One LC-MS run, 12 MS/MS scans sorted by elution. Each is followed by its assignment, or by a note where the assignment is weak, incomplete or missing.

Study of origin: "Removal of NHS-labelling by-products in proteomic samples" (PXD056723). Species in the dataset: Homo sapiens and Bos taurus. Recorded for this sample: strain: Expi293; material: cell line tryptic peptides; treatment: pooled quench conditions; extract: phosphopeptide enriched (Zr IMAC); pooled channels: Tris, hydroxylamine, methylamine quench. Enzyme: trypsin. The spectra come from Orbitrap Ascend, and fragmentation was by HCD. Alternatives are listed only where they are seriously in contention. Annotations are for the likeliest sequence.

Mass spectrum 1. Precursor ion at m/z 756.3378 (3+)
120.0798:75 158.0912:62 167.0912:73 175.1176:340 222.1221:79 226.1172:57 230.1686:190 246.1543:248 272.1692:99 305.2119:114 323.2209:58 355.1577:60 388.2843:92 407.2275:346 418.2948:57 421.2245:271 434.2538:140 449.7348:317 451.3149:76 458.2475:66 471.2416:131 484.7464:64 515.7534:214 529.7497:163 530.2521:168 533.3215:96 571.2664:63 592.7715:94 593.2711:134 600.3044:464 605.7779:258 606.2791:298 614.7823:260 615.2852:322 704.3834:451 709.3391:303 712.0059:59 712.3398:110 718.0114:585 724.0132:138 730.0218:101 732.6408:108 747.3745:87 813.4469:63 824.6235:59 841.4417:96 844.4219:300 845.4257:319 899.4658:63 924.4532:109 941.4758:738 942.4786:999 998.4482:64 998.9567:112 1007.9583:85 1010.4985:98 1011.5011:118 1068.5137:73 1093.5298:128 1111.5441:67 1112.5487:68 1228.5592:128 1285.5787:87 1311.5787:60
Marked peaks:
175.1176 → y1 +R
246.1543 → y2 +A
600.3044 → y5 +PQE
747.3745 → y6 +F
844.4219 → y7 +P
941.4758 → y8 +P
471.2416 → y8(2+)
434.2538 → b1 +[TMTpro]-E
533.3215 → b2 +V
704.3834 → b5 +GGG
841.4417 → b6 +H
421.2245 → b6(2+)
449.7348 → b7(2+) +G
529.7497 → b8(2+) +C[Carbamidomethyl]
158.0912 → y1-NH3
924.4532 → y8-NH3
1010.4985 → y9-H3PO4
1111.5441 → y10-H3PO4
571.2664 → b9-H2O(2+)
1228.5592 → b10-H3PO4
614.7823 → b10-H3PO4(2+)
813.4469 → a6
226.1172 → internal PQ
355.1577 → internal PQE
120.0798 → imm(F)
305.2119 → tag ion
530.2521 → b8(2+) isotope
615.2852 → b10-H3PO4(2+) isotope
845.4257 → y7 isotope
1011.5011 → y9-H3PO4 isotope
1112.5487 → y10-H3PO4 isotope
Sequence: [TMTpro]-EVGGGHGC[Carbamidomethyl]TS[Phospho]PPFPQEAR - fairly confident, 85%; or [TMTpro]-EVGGGHGC[Carbamidomethyl]T[Phospho]SPPFPQEAR - doubtful, 10%
Positional isomers that this scan does not fully resolve.

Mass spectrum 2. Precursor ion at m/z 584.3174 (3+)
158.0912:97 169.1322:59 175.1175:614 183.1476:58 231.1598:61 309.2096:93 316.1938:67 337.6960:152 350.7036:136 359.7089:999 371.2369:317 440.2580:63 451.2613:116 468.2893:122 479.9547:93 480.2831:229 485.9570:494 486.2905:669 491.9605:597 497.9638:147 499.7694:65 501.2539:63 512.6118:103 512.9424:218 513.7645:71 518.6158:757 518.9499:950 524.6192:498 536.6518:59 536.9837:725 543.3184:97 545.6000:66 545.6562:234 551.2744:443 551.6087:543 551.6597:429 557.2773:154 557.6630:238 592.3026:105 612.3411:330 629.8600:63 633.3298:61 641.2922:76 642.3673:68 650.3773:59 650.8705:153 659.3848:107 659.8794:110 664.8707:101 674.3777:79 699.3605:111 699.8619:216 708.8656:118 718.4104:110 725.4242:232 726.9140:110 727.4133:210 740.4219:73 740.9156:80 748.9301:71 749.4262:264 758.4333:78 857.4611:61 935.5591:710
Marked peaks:
175.1175 → y1 +R
371.2369 → y3 +PV
468.2893 → y4 +P
612.3411 → y6 +GS
725.4242 → y7 +I
935.5591 → y9 +PI
231.1598 → b1(2+) +[TMTpro]-R
513.7645 → b6(2+)
158.0912 → y1-NH3
451.2613 → y4-NH3
316.1938 → b3-H2O(2+)
718.4104 → b4-H3PO4
359.7089 → b4-H3PO4(2+)
633.3298 → b9-H2O(2+)
551.6597 → precursor-H3PO4(3+)
Sequence: [TMTpro]-RSTS[Phospho]PIIGSPPVR - tentative, 60%; or [TMTpro]-RST[Phospho]SPIIGSPPVR - doubtful, 20%; or [TMTpro]-RS[Phospho]TSPIIGSPPVR - doubtful, 15%
Positional isomers that this scan does not fully resolve.

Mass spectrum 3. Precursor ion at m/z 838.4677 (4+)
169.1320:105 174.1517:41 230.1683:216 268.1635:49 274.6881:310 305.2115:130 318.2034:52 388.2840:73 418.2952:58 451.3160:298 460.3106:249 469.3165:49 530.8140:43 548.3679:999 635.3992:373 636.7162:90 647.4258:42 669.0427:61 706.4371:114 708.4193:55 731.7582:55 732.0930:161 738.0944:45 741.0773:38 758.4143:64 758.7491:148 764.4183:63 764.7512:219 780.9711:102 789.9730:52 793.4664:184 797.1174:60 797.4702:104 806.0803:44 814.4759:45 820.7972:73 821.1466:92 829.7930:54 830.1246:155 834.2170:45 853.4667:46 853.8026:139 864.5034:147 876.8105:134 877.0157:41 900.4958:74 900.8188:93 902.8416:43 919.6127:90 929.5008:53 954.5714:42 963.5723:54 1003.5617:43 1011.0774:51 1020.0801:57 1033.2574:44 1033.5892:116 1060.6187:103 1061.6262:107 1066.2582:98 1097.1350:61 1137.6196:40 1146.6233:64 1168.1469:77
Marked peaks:
451.3160 → y1 +K[TMTpro]
548.3679 → y2 +P
274.6881 → y2(2+)
635.3992 → y3 +S
318.2034 → y3(2+)
706.4371 → y4 +A
793.4664 → y5 +S
864.5034 → y6 +A
963.5723 → y7 +V
1060.6187 → y8 +P
530.8140 → y8(2+)
418.2952 → b1 +[TMTpro]-L
669.0427 → b9(3+)
764.4183 → b13(3+)
829.7930 → b15(3+) +PV
853.4667 → b16(3+) +A
919.6127 → b3-H3PO4
460.3106 → b3-H3PO4(2+)
1061.6262 → b12-H3PO4(2+)
1097.1350 → b13-H3PO4(2+)
1137.6196 → b13-NH3(2+)
834.2170 → precursor-NH3(4+)
268.1635 → internal APV
305.2115 → tag ion
830.1246 → b15(3+) isotope
Sequence: [TMTpro]-LK[TMTpro]S[Phospho]PSQK[TMTpro]QDGGTAPVASASPK[TMTpro] - fairly confident, 95%

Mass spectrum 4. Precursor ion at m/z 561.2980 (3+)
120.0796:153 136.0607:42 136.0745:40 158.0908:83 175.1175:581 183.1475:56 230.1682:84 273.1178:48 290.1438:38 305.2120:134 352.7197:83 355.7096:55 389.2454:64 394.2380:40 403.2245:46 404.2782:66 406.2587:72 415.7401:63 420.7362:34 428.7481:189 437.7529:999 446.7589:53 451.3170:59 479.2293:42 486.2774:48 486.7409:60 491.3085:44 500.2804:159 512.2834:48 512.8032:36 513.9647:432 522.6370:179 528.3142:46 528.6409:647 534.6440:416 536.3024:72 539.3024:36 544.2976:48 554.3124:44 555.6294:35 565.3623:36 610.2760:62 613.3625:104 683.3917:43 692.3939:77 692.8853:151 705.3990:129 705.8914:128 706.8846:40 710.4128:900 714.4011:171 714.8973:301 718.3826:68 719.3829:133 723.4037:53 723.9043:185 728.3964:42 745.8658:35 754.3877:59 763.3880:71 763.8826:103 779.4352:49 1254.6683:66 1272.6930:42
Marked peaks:
175.1175 → y1 +R
290.1438 → y2 +D
403.2245 → y3 +L
613.3625 → y5 +PL
710.4128 → y6 +P
355.7096 → y6(2+)
404.2782 → b1 +[TMTpro]-V
491.3085 → b2 +S
352.7197 → b4(2+) +GR
486.7409 → b6(2+) +TS[Phospho]
754.3877 → b11(2+)
158.0908 → y1-NH3
273.1178 → y2-NH3
692.3939 → y6-H2O
779.4352 → y7-H3PO4
394.2380 → b5-H2O(2+)
437.7529 → b6-H3PO4(2+)
486.2774 → b7-H3PO4(2+)
705.3990 → b11-H3PO4(2+)
745.8658 → b11-NH3(2+)
528.6409 → precursor-H3PO4(3+)
555.6294 → precursor-NH3(3+)
536.3024 → internal PPLLD
305.2120 → tag ion
Sequence: [TMTpro]-VSGRTS[Phospho]PPLLDR - leaning, 80%; or [TMTpro]-VSGRT[Phospho]SPPLLDR - doubtful, 15%
Positional isomers that this scan does not fully resolve.

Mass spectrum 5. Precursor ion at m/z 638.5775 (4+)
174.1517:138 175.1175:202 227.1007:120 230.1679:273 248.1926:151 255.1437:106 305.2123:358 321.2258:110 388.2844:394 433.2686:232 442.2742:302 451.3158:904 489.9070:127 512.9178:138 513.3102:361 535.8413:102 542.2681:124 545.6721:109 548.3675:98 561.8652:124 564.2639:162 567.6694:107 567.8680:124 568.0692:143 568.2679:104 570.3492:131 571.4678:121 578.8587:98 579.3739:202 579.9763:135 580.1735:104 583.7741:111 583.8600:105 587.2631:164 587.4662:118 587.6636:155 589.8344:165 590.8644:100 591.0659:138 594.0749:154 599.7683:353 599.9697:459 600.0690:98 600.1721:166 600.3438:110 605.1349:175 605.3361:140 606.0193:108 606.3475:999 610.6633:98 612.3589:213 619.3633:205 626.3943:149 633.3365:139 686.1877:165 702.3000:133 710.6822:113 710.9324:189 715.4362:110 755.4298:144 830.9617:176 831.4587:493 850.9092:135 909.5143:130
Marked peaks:
175.1175 → y1 +R
442.2742 → y4 +GLP
513.3102 → y5 +A
626.3943 → y6 +L
909.5143 → y9 +GPE
433.2686 → b2 +[TMTpro]-AG
755.4298 → b6
255.1437 → y2-NH3
305.2123 → tag ion
Sequence: [TMTpro]-AGPPGAHRS[Phospho]PATSAGPELAGLPR - tentative, 55%; or [TMTpro]-AGPPGAHRSPATS[Phospho]AGPELAGLPR - doubtful, 25%; or [TMTpro]-AGPPGAHRSPAT[Phospho]SAGPELAGLPR - doubtful, 10%
Positional isomers that this scan does not fully resolve.

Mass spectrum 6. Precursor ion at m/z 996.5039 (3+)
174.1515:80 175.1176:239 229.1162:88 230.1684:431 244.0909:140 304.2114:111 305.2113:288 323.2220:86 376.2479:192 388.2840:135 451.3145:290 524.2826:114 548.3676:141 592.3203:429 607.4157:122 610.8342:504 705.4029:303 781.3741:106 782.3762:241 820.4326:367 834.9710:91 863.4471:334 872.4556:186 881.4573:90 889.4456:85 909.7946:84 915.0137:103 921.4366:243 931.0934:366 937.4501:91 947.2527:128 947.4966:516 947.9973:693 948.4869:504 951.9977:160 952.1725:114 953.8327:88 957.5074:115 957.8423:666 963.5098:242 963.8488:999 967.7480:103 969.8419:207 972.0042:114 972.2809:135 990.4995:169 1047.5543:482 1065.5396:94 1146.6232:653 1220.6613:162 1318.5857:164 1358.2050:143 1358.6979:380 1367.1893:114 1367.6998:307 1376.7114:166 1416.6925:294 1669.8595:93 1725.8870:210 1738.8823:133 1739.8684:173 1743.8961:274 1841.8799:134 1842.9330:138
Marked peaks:
175.1176 → y1 +R
607.4157 → y2 +K[TMTpro]
304.2114 → y2(2+)
1220.6613 → y7
610.8342 → y7(2+)
1841.8799 → y13
921.4366 → y13(2+)
376.2479 → b1 +[TMTpro]-A
592.3203 → b3 +SE
705.4029 → b4 +I
820.4326 → b5 +D
948.4869 → b6 +Q
1047.5543 → b7 +V
1146.6232 → b8 +V
1376.7114 → y9-H3PO4
1743.8961 → y13-H3PO4
872.4556 → y13-H3PO4(2+)
1669.8595 → b14-H3PO4
1358.2050 → b20-H3PO4(2+)
963.8488 → precursor-H3PO4(3+)
990.4995 → precursor-H2O(3+)
229.1162 → internal ID
244.0909 → internal DQ
305.2113 → tag ion
1358.6979 → b20-H3PO4(2+) isotope
Sequence: [TMTpro]-ASEIDQVVPAAQSS[Phospho]PINC[Carbamidomethyl]EK[TMTpro]R - fairly confident, 90%; or [TMTpro]-ASEIDQVVPAAQS[Phospho]SPINC[Carbamidomethyl]EK[TMTpro]R - doubtful, 10%
Positional isomers that this scan does not fully resolve.

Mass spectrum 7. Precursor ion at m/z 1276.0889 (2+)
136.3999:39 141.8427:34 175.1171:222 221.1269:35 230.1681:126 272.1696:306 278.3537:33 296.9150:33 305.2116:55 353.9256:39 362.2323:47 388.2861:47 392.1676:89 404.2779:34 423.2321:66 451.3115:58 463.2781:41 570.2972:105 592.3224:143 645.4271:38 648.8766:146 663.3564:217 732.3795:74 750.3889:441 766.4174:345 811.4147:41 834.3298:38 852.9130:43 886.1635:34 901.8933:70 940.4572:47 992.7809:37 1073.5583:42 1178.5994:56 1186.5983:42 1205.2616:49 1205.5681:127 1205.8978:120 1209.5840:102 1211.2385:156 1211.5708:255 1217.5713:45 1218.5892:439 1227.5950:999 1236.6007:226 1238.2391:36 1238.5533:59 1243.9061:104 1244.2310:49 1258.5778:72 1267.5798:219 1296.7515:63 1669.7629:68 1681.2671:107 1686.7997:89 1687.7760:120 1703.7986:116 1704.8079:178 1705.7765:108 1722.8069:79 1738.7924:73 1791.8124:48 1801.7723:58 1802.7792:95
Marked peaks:
175.1171 → y1 +R
423.2321 → y3 +TF
570.2972 → y4 +F
766.4174 → y6 +PV
1801.7723 → y16
362.2323 → b1 +[TMTpro]-G
463.2781 → b2 +T
592.3224 → b3 +E
663.3564 → b4 +A
750.3889 → b5 +S
1186.5983 → b9
1703.7986 → y16-H3PO4
732.3795 → b5-H2O
1687.7760 → b15-H3PO4
305.2116 → tag ion
1704.8079 → y16-H3PO4 isotope
1802.7792 → y16 isotope
Sequence: [TMTpro]-GTEASPPQNNSGSSS[Phospho]PVFTFR - leaning, 70%; or [TMTpro]-GTEASPPQNNSGSS[Phospho]SPVFTFR - doubtful, 10%; or [TMTpro]-GTEASPPQNNSGS[Phospho]SSPVFTFR - doubtful, 10%; or [TMTpro]-GTEASPPQNNS[Phospho]GSSSPVFTFR - doubtful, 10%
Positional isomers that this scan does not fully resolve.

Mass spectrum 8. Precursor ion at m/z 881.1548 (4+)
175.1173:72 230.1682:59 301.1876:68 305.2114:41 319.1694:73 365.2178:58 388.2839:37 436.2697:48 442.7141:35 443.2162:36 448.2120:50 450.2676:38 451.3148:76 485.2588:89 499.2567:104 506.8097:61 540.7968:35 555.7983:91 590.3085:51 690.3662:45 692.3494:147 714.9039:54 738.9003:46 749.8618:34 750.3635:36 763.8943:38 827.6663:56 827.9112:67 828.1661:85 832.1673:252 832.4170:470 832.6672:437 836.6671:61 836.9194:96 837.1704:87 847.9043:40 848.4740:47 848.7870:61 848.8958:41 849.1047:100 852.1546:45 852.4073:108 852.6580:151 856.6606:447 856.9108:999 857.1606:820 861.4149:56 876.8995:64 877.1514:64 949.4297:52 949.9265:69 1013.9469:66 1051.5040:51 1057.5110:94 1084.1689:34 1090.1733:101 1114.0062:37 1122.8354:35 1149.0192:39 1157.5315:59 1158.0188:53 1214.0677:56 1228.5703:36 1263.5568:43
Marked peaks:
175.1173 → y1 +R
319.1694 → y3 +GS
448.2120 → y4 +E
540.7968 → y7(2+) +AK[TMTpro]E
692.3494 → y10(2+) +SSE
749.8618 → y11(2+) +D
442.7141 → b5(2+)
499.2567 → b6(2+) +L
555.7983 → b7(2+) +L
763.8943 → b11(2+)
848.8958 → y13-H3PO4(2+)
949.4297 → y15-H3PO4(2+)
1013.9469 → y16-H3PO4(2+)
1114.0062 → y18-H3PO4(2+)
1157.5315 → y19-H3PO4(2+)
1214.0677 → y20-H3PO4(2+)
301.1876 → b3-H3PO4(2+)
365.2178 → b4-H3PO4(2+)
450.2676 → b6-H3PO4(2+)
506.8097 → b7-H3PO4(2+)
590.3085 → b8-H2O(2+)
690.3662 → b10-H2O(2+)
714.9039 → b11-H3PO4(2+)
856.6606 → precursor-H3PO4(4+)
876.8995 → precursor-NH3(4+)
305.2114 → tag ion
443.2162 → b5(2+) isotope
750.3635 → y11(2+) isotope
856.9108 → precursor-H3PO4(4+) isotope
857.1606 → precursor-H3PO4(4+) 2nd isotope
877.1514 → precursor-NH3(4+) isotope
949.9265 → y15-H3PO4(2+) isotope
Sequence: [TMTpro]-RAS[Phospho]QGLLSSIENSES[Phospho]DSSEAK[TMTpro]EEGSR - leaning, 75%; or [TMTpro]-RAS[Phospho]QGLLSSIENS[Phospho]ESDSSEAK[TMTpro]EEGSR - doubtful, 20%
Positional isomers that this scan does not fully resolve.

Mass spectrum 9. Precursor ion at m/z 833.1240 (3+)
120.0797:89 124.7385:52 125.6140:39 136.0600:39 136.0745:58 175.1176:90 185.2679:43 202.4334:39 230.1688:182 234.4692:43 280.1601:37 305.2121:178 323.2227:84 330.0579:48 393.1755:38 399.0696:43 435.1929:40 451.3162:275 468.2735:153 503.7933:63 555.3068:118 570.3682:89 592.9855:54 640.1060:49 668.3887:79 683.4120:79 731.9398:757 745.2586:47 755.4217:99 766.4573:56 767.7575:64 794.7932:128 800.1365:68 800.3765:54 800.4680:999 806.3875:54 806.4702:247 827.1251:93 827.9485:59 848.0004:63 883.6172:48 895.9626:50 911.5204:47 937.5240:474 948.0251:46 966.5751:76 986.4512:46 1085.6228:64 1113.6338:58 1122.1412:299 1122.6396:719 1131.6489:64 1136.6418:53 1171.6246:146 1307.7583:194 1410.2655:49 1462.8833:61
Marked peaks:
451.3162 → y1 +K[TMTpro]
883.6172 → y2 +K[TMTpro]
570.3682 → y4(2+) +QQ
683.4120 → y6(2+) +PE
1462.8833 → y7 +P
731.9398 → y7(2+)
468.2735 → b1 +[TMTpro]-Y
555.3068 → b2 +S
668.3887 → b3 +I
755.4217 → b4 +S
766.4573 → y8-H3PO4(2+)
966.5751 → y12-H3PO4(2+)
937.5240 → b6-H3PO4
800.4680 → precursor-H3PO4(3+)
827.1251 → precursor-H2O(3+)
136.0745 → imm(Y)
305.2121 → tag ion
Sequence: [TMTpro]-YSISLS[Phospho]PPEQQK[TMTpro]K[TMTpro] - confident, 99%

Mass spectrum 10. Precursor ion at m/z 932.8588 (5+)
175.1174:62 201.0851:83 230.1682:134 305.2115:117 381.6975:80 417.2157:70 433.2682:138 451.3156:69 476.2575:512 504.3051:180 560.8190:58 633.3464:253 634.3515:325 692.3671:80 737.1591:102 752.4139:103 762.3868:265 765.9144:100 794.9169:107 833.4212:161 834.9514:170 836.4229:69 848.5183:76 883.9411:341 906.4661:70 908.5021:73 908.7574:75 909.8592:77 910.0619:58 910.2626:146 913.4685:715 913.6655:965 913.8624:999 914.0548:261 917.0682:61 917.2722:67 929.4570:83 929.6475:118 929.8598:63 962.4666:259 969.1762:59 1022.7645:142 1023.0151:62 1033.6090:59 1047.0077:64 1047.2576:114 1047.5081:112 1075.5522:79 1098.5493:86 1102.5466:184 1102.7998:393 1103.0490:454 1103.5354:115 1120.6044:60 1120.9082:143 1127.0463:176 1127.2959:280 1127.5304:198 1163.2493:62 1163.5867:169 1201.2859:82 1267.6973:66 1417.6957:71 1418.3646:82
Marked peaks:
175.1174 → y1 +R
476.2575 → y4 +FGP
560.8190 → y7(2+) +PK[TMTpro]D
1267.6973 → y8 +F
634.3515 → y8(2+)
433.2682 → b2 +[TMTpro]-GA
504.3051 → b3 +A
633.3464 → b4 +E
762.3868 → b5 +E
833.4212 → b6 +A
962.4666 → b7 +E
1075.5522 → b8 +L
929.4570 → precursor-NH3(5+)
752.4139 → internal K[TMTpro]DFG
305.2115 → tag ion
Sequence: [TMTpro]-GAAEEAELEDS[Phospho]DDEEK[TMTpro]PVK[TMTpro]QDDFPK[TMTpro]DFGPR - fairly confident, 90%

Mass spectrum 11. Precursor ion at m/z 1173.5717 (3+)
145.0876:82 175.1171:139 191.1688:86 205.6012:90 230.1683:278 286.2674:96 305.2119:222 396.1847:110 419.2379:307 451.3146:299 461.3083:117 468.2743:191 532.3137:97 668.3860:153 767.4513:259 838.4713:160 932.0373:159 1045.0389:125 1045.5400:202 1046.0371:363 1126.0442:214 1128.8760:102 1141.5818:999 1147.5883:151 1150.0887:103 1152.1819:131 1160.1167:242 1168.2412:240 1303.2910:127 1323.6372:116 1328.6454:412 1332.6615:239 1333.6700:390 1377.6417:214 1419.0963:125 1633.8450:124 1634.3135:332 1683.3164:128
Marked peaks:
175.1171 → y1 +R
419.2379 → y7(2+)
1332.6615 → y12
468.2743 → b1 +[TMTpro]-Y
668.3860 → b3 +LS
767.4513 → b4 +V
1045.0389 → b17-H3PO4(2+)
305.2119 → tag ion
1045.5400 → b17-H3PO4(2+) isotope
1046.0371 → b17-H3PO4(2+) 2nd isotope
1333.6700 → y12 isotope
Sequence: [TMTpro]-YLSVPPSPNISTSESRS[Phospho]PPEGDTTLFLSR - doubtful, 35%; or [TMTpro]-YLSVPPS[Phospho]PNISTSESRSPPEGDTTLFLSR - doubtful, 15%
Positional isomers that this scan does not fully resolve.

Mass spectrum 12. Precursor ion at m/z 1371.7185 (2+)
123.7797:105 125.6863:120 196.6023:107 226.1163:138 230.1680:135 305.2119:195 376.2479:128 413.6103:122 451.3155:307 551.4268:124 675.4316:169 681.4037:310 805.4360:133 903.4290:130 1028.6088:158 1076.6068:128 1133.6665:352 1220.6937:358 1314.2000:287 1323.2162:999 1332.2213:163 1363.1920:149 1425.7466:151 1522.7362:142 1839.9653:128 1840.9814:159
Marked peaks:
451.3155 → y1 +K[TMTpro]
681.4037 → y3 +TE
1133.6665 → y7
1220.6937 → y8 +S
376.2479 → b1 +[TMTpro]-A
903.4290 → b5
1363.1920 → precursor-NH3(2+)
305.2119 → tag ion
Sequence: [TMTpro]-ANS[Phospho]FVGTAQYVSPELLTEK[TMTpro] - fairly confident, 90%